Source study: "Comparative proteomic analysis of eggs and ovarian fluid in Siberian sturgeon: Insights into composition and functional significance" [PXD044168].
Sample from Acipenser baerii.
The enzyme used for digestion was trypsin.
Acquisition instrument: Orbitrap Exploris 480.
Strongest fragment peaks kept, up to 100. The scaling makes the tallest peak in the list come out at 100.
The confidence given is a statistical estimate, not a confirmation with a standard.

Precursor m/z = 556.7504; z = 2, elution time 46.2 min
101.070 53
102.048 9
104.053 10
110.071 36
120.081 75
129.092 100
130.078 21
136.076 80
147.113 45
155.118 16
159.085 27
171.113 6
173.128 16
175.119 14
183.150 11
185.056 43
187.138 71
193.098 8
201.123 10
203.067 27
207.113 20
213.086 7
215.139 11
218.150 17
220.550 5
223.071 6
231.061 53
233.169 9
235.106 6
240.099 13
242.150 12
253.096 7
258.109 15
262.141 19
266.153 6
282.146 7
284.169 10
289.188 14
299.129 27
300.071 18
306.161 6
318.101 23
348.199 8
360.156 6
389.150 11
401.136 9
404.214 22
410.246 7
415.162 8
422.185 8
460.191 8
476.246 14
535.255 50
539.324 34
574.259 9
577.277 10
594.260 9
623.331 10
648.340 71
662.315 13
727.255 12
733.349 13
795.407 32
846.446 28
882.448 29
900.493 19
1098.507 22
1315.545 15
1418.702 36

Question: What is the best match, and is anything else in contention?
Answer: DDSFIMDAAK (firm)

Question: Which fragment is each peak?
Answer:
M immonium: 104.053
F immonium: 120.081
y1: 147.113
y2-NH3: 201.123
a2: 203.067
y2: 218.150
b2: 231.061
internal DAA: 258.109
y3: 289.188
internal MDAA: 389.150
y4: 404.214
y5: 535.255
y6: 648.340
y7: 795.407
y8: 882.448

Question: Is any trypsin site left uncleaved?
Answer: No missed sites.

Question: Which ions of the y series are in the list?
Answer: y1, y2, y3, y4, y5, y6, y7 and y8.